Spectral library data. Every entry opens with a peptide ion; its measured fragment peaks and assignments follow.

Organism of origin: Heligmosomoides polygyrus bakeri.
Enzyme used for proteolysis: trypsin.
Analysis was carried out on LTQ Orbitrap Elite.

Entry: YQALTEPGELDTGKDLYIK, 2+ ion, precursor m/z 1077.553
136.075 12 imm Y
147.112 4 y1
181.095 9
200.103 2 int(QA)
231.097 2 int(TE)
260.197 6 y2
268.163 3 int(ALT-H2O)
275.103 5 b2-NH3
286.176 4 int(ALT)
292.129 41 b2
313.187 4 int(QAL)
363.166 61 b3
379.197 3
397.208 8 int(PGEL)
403.162 2
415.219 4 int(ALTE)
421.172 3
423.259 5 y3
446.202 4
448.249 9
464.213 3
476.251 13 b4
504.212 2
508.241 3
512.235 3 int(PGELD)
536.346 6 y4
549.292 3
559.283 8 b5-H2O
575.248 13
577.304 8 b5
593.255 6
651.370 4 y5
661.322 3
678.346 4 a6
688.330 15 b6-H2O
706.341 15 b6
724.885 23 y13^2+
780.397 4 y14-H2O^2+
789.407 4 y14^2+
798.398 3
836.490 4 y7
839.931 6 y15^2+
896.474 10 y16^2+
913.427 4
922.982 3 y17-H2O^2+
931.990 19 y17^2+
937.536 12 y8
987.007 3 y18-H2O^2+
996.018 3 y18^2+
1026.508 4
1052.564 7 y9
1060.034 5
1068.546 13 p-H2O^2+
1165.643 7 y10
1189.570 7
1302.655 8
1351.708 6 y12
1430.747 4 y13-H2O
1448.762 100 y13
1559.796 4 y14-H2O
1577.804 14 y14
1678.851 18 y15
1791.947 4 y16
1862.974 5 y17
Confidence in the match: almost certain

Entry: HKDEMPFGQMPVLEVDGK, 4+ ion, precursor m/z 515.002
104.052 26 imm M
110.071 6 imm H
120.080 3 imm F
136.075 2
147.112 5 y1
160.042 26
169.130 19
171.139 4
176.070 7
194.081 5
197.128 9 int(PV)
204.134 23 y2
215.136 5
217.104 15
220.042 3
245.128 6 int(PF)
251.068 5
283.140 9
297.137 7
304.145 3
319.157 21
335.106 44
355.668 4
369.665 7 b6^2+
379.047 3
418.230 20 y4
428.736 27
430.206 8 int(PFGQ)
439.255 6 int(PVLE)
443.200 12 b7^2+
470.220 10
471.711 12 b8^2+
480.224 41
492.216 3 b4-H2O
497.192 28
521.743 17
527.228 19 b9-NH3^2+
529.262 8 y5-H2O
535.740 100 b9^2+
547.273 30 y5
554.748 6
561.250 5 int(PFGQM)
563.261 14
587.262 9
592.748 6 b10-NH3^2+
601.261 51 b10^2+
637.278 3
641.273 13 b5
649.787 5 b11^2+
653.352 4 int(PVLEVD)
660.357 64 y6
699.321 7 b12^2+
702.353 3
759.424 15 y7
856.478 35 y8
885.395 3 b7
1070.472 9 b9
Confidence in the match: almost certain